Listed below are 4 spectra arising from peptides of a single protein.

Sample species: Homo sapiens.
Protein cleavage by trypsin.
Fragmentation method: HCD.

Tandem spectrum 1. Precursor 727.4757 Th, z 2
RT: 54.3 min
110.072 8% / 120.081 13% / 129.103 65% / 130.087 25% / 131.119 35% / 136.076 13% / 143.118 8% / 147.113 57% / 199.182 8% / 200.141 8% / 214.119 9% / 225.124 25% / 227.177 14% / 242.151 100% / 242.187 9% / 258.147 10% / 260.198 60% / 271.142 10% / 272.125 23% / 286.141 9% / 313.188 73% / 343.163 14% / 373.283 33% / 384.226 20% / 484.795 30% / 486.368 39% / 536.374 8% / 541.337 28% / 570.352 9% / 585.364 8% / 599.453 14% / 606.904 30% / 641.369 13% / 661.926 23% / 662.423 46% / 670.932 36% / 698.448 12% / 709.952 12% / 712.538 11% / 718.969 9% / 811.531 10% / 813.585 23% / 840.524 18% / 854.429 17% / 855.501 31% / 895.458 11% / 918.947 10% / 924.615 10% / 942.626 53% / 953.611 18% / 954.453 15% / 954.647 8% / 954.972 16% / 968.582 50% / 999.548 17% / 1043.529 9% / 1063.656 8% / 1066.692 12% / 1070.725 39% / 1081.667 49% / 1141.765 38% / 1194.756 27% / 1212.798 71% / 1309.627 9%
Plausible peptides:
#1 IQAAKETLILLLK [very high, 99%]
Labelled peaks: b2 = 242.15; b3 = 313.19; y11 = 1212.80; y1-18 = 129.10; y2 = 260.20; y1 = 147.11; y8 = 942.63; b9 = 968.58; b10 = 1081.67; y12-17^2 = 662.42; y9 = 1070.73; y4 = 486.37; y10 = 1141.77; y12^2 = 670.93; y3 = 373.28; b8 = 855.50; b9^2 = 484.80; y11^2 = 606.90; b10^2 = 541.34; b11 = 1194.76; b2-17 = 225.12; y1-17 = 130.09; y7 = 813.59; y12-18^2 = 661.93; b4 = 384.23; internal LI = 227.18; y5 = 599.45; b6 = 641.37; y6 = 712.54; internal KE = 258.15; internal QAA = 271.14; y8-18 = 924.62; y2-18 = 242.19; precursor-17^2 = 718.97; internal AK = 200.14; b10-18 = 1063.66; internal LI-28 = 199.18

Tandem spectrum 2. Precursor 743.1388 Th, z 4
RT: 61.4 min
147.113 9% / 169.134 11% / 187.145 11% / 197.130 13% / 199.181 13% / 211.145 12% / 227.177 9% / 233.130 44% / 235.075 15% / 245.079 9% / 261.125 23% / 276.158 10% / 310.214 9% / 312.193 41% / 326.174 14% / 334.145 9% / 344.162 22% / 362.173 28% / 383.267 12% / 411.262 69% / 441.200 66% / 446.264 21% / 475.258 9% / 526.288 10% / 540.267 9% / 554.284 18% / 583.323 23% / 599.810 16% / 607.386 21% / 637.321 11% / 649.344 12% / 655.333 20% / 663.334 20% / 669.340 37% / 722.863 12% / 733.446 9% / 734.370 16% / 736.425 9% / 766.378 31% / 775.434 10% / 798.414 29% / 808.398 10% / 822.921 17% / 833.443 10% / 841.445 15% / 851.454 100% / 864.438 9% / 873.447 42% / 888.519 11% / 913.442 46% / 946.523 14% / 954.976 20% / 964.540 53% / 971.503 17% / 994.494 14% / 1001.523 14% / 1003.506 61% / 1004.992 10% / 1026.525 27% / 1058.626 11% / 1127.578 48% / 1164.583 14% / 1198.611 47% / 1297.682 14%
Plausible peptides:
#1 TPIVPVEDLPYTLSM(ox)VATIDSQHGIEK [very high, 99%]
Labelled peaks: b8 = 851.45; b4 = 411.26; internal PVED = 441.20; y18^2 = 1003.51; b9 = 964.54; y10 = 1127.58; y11 = 1198.61; y8 = 913.44; internal PY-28 = 233.13; y16^2 = 873.45; b3 = 312.19; y18^3 = 669.34; y14^2 = 766.38; y7 = 798.41; internal PYT = 362.17; y9 = 1026.53; internal PY = 261.13; y5 = 583.32; internal PYT-18 = 344.16; b6 = 607.39; y4 = 446.26; y17^2 = 954.98; internal PVEDL = 554.28; y15^2 = 822.92; y18-64^2 = 971.50; y11^2 = 599.81; internal SM(ox) = 235.08; y16-64^2 = 841.45; b9-18 = 946.52; y18-18^2 = 994.49; y12 = 1297.68; internal PVE = 326.17; internal VP = 197.13; internal PI = 211.15; y12^2 = 649.34; a4 = 383.27; y13^2 = 722.86; internal VP-28 = 169.13; y2 = 276.16; b8-18 = 833.44; internal SM(ox)V = 334.15; y1 = 147.11; internal ED = 245.08; y16-18^2 = 864.44; b7 = 736.43; internal LPYT = 475.26; internal PIV = 310.21

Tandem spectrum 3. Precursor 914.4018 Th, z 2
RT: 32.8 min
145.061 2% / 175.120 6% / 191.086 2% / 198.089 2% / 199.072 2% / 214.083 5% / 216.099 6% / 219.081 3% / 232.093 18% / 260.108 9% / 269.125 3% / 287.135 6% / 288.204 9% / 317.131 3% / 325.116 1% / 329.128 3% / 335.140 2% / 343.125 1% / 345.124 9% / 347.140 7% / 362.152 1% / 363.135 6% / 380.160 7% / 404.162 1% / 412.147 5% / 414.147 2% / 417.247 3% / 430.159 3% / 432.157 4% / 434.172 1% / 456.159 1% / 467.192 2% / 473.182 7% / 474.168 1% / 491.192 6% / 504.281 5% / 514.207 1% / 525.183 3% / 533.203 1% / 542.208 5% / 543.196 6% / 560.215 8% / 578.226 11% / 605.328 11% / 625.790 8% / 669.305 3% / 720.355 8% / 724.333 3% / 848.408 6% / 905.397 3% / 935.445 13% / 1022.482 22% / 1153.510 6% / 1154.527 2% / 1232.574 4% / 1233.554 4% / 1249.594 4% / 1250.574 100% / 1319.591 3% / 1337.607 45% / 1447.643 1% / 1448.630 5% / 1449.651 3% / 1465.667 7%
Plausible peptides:
#1 SGSMQSPMSSQDTSQ(deam)LR [very high, 99%]
Labelled peaks: y11 = 1250.57; y12 = 1337.61; y9 = 1022.48; b3 = 232.09; y8 = 935.45; b6 = 578.23; y5 = 605.33; y2 = 288.20; internal MQ = 260.11; b4-18 = 345.12; y6 = 720.36; y11^2 = 625.79; b6-18 = 560.22; internal SMQ = 347.14; b5-18 = 473.18; y13 = 1465.67; y10 = 1153.51; internal QS = 216.10; b5 = 491.19; b4 = 363.14; y7 = 848.41; y1 = 175.12; b3-18 = 214.08; y13-17 = 1448.63; y4 = 504.28; y11-17 = 1233.55; y12-18 = 1319.59; precursor-18^2 = 905.40; y13-18^2 = 724.33; y12^2 = 669.31; internal SMQ-18 = 329.13; internal SM = 219.08; y3 = 417.25; internal QS-18 = 198.09; internal SM-28 = 191.09; b2 = 145.06; a4 = 335.14; b5-17 = 474.17; internal GSMQ = 404.16; y13-18 = 1447.64; internal SMQS = 434.17

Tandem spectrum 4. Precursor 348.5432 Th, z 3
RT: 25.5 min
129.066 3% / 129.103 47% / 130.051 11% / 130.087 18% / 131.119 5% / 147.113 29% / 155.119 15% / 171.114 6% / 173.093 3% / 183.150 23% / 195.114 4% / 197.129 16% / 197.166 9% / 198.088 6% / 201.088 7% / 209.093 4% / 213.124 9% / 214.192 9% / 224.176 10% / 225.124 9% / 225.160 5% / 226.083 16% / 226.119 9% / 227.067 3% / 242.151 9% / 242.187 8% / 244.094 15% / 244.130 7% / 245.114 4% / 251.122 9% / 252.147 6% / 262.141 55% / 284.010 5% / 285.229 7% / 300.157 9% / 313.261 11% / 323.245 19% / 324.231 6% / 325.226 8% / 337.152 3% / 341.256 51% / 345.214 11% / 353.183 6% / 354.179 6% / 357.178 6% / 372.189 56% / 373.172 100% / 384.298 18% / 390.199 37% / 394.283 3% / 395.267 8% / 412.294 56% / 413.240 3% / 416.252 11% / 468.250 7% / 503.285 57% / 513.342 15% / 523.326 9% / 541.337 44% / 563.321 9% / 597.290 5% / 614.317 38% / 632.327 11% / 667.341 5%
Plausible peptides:
#1 KIVAELQDK [very high, 99%]
Labelled peaks: y3-17 = 373.17; y4 = 503.29; y3-18 = 372.19; b4 = 412.29; y2 = 262.14; b3 = 341.26; y1-18 = 129.10; b5 = 541.34; y5-18 = 614.32; y3 = 390.20; y1 = 147.11; b3-18 = 323.25; a4 = 384.30; y1-17 = 130.09; a5 = 513.34; internal QD = 244.09; a3 = 313.26; y5 = 632.33; b2-18 = 224.18; b5-18 = 523.33; internal VAE = 300.16; internal LQ = 242.15; a2 = 214.19; b2 = 242.19; b4-17 = 395.27; y2-18 = 244.13; internal AE = 201.09; b3-17 = 324.23; y4^2 = 252.15; internal VA = 171.11; internal LQD = 357.18; b2-17 = 225.16; y2-17 = 245.11; internal AE-28 = 173.09; b4-18 = 394.28; internal IVAE = 413.24

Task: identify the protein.
von Willebrand factor A domain-containing protein 5A (VWA5A, O00534).

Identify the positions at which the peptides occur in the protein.
KIVAELQDK (72-80), TPIVPVEDLPYTLSMVATIDSQHGIEK (168-194), SGSMQSPMSSQDTSQLR (289-305), IQAAKETLILLLK (306-318).

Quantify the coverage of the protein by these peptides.
Residue count: 66 covered of 786 total (8%).